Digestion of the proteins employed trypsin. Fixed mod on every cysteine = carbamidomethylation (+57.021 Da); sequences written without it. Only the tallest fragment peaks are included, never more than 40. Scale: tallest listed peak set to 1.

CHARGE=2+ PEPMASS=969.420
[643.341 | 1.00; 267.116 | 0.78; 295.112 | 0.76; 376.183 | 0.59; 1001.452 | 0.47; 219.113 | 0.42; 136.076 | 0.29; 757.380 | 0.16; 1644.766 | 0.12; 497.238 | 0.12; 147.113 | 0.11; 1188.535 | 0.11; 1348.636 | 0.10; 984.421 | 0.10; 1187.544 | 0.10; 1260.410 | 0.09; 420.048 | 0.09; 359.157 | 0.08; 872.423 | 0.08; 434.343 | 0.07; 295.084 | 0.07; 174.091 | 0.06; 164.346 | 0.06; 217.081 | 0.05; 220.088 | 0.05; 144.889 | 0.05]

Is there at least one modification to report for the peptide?
No.

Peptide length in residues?
Its length is 16 residues.

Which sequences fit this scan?
- YMVENNWEDNPGINDK | secure, 99%

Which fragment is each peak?
136.076 is Imm-Y, 147.113 is y1, 267.116 is a2, 295.112 is b2, 359.157 is y3-NH3, 376.183 is y3, 497.238 is int(PGIND), 643.341 is y6, 757.380 is y7, 872.423 is y8, 984.421 is y9-NH3, 1001.452 is y9, 1187.544 is y10

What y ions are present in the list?
y1, y3, y6, y7, y8, y9 and y10.

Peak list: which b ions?
b2.